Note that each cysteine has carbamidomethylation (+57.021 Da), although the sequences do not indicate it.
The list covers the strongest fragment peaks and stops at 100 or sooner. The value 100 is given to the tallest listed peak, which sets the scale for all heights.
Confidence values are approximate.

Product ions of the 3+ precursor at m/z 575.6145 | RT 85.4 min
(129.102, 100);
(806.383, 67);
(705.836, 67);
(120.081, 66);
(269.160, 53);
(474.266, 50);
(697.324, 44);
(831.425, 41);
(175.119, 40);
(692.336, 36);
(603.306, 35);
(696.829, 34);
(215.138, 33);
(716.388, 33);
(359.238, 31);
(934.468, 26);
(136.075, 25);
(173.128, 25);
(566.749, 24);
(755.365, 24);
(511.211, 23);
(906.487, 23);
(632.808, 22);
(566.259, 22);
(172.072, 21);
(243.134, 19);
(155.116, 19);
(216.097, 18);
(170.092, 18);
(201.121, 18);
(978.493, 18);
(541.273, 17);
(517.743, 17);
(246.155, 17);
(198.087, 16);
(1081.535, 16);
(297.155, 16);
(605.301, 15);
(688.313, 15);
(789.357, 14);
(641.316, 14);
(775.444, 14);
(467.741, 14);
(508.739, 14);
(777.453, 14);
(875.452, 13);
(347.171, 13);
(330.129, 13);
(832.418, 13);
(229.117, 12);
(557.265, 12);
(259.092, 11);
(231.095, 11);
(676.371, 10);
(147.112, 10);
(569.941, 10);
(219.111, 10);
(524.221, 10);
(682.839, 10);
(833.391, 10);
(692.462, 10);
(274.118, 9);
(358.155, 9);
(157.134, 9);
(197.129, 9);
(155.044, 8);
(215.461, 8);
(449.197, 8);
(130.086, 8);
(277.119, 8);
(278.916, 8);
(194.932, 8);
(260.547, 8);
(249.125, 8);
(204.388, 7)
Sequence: GGTVEEAFKNSMDLAR
Reliability: almost certain
Mods: none; Formula: C72H117N21O26S; Precursor error: +1.0 ppm; Bond coverage: 12 of 15; From protein: Alkanal monooxygenase (BATR1942_14975, A0ABN3ZI04); Residues: 22-37; Species: Bacillus atrophaeus
Peak labels: 175.119 y1 | 246.155 y2 | 359.238 y3 | 474.266 y4 | 605.301 y5 | 692.336 y6 | 806.383 y7 | 934.468 y8 | 467.741 y8²⁺ | 1081.535 y9 | 541.273 y9²⁺ | 641.316 y11²⁺ | 705.836 y12²⁺ | 755.365 y13²⁺ | 216.097 b3 | 789.357 y7-NH3 | 632.808 y11-NH3²⁺ | 696.829 y12-H2O²⁺ | 697.324 y12-NH3²⁺ | 198.087 b3-H2O | 297.155 b4-H2O | 508.739 b10-NH3²⁺ | 569.941 prec-NH3³⁺ | 173.128 internal-TV-CO | 201.121 internal-TV | 219.111 internal-AF | 229.117 internal-VE | 231.095 internal-EE-CO | 259.092 internal-EE | 330.129 internal-EEA | 120.081 F immonium

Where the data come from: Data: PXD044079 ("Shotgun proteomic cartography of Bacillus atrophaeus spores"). Derived from Bacillus atrophaeus ATCC 9372. Enzyme: trypsin. The peptides were measured on Q Exactive HF.